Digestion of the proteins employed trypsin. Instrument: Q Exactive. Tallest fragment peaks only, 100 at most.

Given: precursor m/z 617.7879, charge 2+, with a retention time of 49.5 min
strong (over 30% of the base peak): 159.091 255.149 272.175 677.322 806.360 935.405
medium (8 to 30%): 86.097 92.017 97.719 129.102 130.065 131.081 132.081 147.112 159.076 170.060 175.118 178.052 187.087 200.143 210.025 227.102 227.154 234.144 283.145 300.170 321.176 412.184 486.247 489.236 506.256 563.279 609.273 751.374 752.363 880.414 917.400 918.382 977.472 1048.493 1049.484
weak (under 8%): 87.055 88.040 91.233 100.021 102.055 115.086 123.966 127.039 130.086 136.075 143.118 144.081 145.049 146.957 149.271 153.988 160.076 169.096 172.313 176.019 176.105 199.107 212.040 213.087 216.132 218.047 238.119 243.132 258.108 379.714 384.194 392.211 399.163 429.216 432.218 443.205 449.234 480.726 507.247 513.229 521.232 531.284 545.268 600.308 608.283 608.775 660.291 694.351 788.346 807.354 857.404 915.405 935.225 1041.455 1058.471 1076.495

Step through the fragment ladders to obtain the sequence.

Neutral precursor mass: 1233.561 Da, from m/z 617.7879 at charge 2+.

From the C-terminus, the y series, with water plus one proton (19.018) as its origin:
y1 147.112: +128.094 = K
y2 234.144: +87.032 = S
y3 321.176: +87.032 = S
y4 392.211: +71.035 = A
y5 449.234: +57.023 = G
y6 506.256: +57.022 = G
y7 563.279: +57.023 = G
y8 677.322: +114.043 = N
y9 806.360: +129.038 = E
y10 935.405: +129.045 = E
y11 1048.493: +113.088 = L/I
Between the last y ion and the whole peptide (MH+): 186.08 = W

b series read N-terminus first; origin at a proton (1.007):
b2 300.170: +299.163 = possibly L/I + W
b3 429.216: +129.046 = E

Match: WLEENGGGASSK, calculated mass 1233.563 Da. Note that the steps do not separate L from I.

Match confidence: 0.99
Interpreted peaks:
m/z 147.112: y1
m/z 234.144: y2
m/z 321.176: y3
m/z 392.211: y4
m/z 449.234: y5
m/z 506.256: y6
m/z 563.279: y7
m/z 677.322: y8
m/z 806.360: y9
m/z 935.405: y10
m/z 1048.493: y11
m/z 300.170: b2
m/z 429.216: b3
m/z 129.102: y1-H2O
m/z 130.086: y1-NH3
m/z 216.132: y2-H2O
m/z 545.268: y7-H2O
m/z 660.291: y8-NH3
m/z 788.346: y9-H2O
m/z 917.400: y10-H2O
m/z 918.382: y10-NH3
m/z 272.175: a2
m/z 609.273: prec-NH3++
m/z 131.081: int(AS-CO)
m/z 159.076: int(AS)
m/z 243.132: int(LE)
m/z 86.097: immonium L/I
m/z 87.055: immonium N
m/z 102.055: immonium E
m/z 159.091: immonium W